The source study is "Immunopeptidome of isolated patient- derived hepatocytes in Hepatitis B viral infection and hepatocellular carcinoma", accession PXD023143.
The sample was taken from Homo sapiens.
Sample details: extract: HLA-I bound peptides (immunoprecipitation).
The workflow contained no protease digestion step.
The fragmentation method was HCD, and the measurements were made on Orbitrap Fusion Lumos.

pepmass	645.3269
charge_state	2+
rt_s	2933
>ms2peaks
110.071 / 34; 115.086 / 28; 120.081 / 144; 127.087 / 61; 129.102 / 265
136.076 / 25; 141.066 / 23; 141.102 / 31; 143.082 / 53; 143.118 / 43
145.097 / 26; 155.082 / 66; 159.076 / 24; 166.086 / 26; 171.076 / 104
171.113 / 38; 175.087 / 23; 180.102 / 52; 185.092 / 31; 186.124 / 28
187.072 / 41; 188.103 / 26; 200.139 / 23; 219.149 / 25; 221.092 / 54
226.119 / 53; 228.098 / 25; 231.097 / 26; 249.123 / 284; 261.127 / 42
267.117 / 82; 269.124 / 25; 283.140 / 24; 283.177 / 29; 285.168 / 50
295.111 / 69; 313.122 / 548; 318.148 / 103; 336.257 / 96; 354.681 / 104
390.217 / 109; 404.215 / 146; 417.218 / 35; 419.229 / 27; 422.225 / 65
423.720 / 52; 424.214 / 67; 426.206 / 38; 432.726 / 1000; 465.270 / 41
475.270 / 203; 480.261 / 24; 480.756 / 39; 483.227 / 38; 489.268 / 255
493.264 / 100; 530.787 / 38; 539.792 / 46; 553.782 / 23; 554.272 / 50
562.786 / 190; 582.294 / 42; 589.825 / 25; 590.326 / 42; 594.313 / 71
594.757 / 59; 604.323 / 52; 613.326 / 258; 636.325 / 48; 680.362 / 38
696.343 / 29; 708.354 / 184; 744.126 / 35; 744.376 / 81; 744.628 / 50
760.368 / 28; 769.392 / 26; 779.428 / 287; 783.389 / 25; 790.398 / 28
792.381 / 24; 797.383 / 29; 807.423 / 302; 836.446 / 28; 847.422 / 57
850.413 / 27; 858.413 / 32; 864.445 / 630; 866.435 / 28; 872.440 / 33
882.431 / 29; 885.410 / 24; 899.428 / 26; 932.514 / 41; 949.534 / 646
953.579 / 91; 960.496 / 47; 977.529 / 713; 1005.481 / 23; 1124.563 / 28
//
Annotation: 110.071: immonium H, 120.081: immonium F, 143.118: int. GI-28, 166.086: y1, 171.113: int. GI, 249.123: y2-64, 261.127: int. IM[Oxidation], 285.168: b2, 295.111: y2-18, 313.122: y2, 318.148: int. GIM[Oxidation], 354.681: b6(2+), 404.215: b7(2+), 417.218: int. VGIM[Oxidation], 419.229: y4-64, 422.225: b3, 423.720: b8-18(2+), 424.214: b8-17(2+), 426.206: y3, 432.726: b8(2+), 465.270: a4, 480.261: b9-18(2+), 480.756: b9-17(2+), 483.227: y4, 489.268: b9(2+), 493.264: b4, 553.782: b10-18(2+), 554.272: b10-17(2+), 562.786: b10(2+), 582.294: y5, 594.313: b5, 613.326: parent-64(2+), 636.325: parent-18(2+), 680.362: a6, 696.343: y6, 708.354: b6, 779.428: a7, 790.398: b7-17, 797.383: y7, 807.423: b7, 836.446: a8, 847.422: b8-17, 850.413: y8-18, 864.445: b8, 949.534: a9, 960.496: b9-17, 977.529: b9, 1005.481: y9, 1124.563: b10
Interpretation: RQHATNVGIM[Oxidation]F
Certainty: very high
Close rivals: -
Elemental formula: C55H88N18O16S
Theoretical neutral mass: 1288.6346 Da
Backbone bonds with an ion: 9 of 10
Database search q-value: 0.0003
Source protein: Fumarylacetoacetase (FAH, P16930)
Residues: 131-141
Protein's organism: Homo sapiens
Measured neutral mass: 1288.639 Da
Residues the ladder does not order: R1-Q2